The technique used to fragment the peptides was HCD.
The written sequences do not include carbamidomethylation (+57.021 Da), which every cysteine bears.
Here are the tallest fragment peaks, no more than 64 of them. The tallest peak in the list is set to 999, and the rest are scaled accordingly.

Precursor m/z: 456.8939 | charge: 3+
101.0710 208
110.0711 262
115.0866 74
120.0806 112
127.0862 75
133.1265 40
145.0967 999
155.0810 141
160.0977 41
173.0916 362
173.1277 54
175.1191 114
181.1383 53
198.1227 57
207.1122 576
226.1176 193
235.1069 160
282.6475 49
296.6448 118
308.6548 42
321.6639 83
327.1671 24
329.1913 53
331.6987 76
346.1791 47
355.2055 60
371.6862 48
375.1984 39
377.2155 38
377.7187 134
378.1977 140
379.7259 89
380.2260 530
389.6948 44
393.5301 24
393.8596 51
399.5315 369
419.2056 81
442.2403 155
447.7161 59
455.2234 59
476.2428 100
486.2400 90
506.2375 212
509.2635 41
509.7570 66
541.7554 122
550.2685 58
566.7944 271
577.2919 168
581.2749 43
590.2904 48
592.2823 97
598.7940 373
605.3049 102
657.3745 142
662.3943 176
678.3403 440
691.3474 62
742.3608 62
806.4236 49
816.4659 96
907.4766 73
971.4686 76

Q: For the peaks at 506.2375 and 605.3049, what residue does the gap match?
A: The gap equals 99.0674 and corresponds to valine (V), which has a residue mass of 99.0684.

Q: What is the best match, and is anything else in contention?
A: TAPQTQHVSPM[+15.9949]R, probability 99%

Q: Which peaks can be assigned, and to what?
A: 101.0710 = imm(Q) | 110.0711 = imm(H) | 145.0967 = a2+ | 155.0810 = b2-H2O+ | 173.0916 = b2+ | 175.1191 = y1+ | 327.1671 = internal PQT | 355.2055 = y3-CH4SO+ | 371.6862 = y6++ | 399.5315 = y10+++ | 419.2056 = y3+ | 442.2403 = y4-CH4SO+ | 455.2234 = internal PQTQ | 486.2400 = y8++ | 506.2375 = y4+ | 541.7554 = y9-NH3++ | 550.2685 = y9++ | 566.7944 = y10-CH4SO++ | 592.2823 = internal PQTQH | 598.7940 = y10++ | 605.3049 = y5+ | 691.3474 = internal PQTQHV | 742.3608 = y6+ | 806.4236 = y7-CH4SO+ | 907.4766 = y8-CH4SO+ | 971.4686 = y8+